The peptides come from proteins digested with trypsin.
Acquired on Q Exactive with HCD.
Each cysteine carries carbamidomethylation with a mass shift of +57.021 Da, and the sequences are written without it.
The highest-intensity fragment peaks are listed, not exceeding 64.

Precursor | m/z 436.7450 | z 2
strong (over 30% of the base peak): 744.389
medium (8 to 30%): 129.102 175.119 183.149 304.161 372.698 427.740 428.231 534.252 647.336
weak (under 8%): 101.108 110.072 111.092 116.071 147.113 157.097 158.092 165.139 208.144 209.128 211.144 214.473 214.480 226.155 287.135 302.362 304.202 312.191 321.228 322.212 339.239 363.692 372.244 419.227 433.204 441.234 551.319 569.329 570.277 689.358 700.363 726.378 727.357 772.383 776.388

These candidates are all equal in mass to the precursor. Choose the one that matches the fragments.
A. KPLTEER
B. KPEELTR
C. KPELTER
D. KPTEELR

Option A. The b and y ion matches total 10 for A, 5 for B, 7 for C and 5 for D.

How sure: 0.99
Peak labels: 175.119 = y1, 304.161 = y2, 433.204 = y3, 534.252 = y4, 647.336 = y5, 744.389 = y6, 372.698 = y6++, 226.155 = b2, 339.239 = b3, 569.329 = b5, 158.092 = y1-NH3, 287.135 = y2-NH3, 726.378 = y6-H2O, 727.357 = y6-NH3, 363.692 = y6-H2O++, 208.144 = b2-H2O, 209.128 = b2-NH3, 321.228 = b3-H2O, 322.212 = b3-NH3, 551.319 = b5-H2O, 101.108 = a1, 427.740 = precursor-H2O++, 428.231 = precursor-NH3++, 183.149 = internal-PL-CO, 211.144 = internal-PL, 312.191 = internal-PLT, 441.234 = internal-PLTE, 570.277 = internal-PLTEE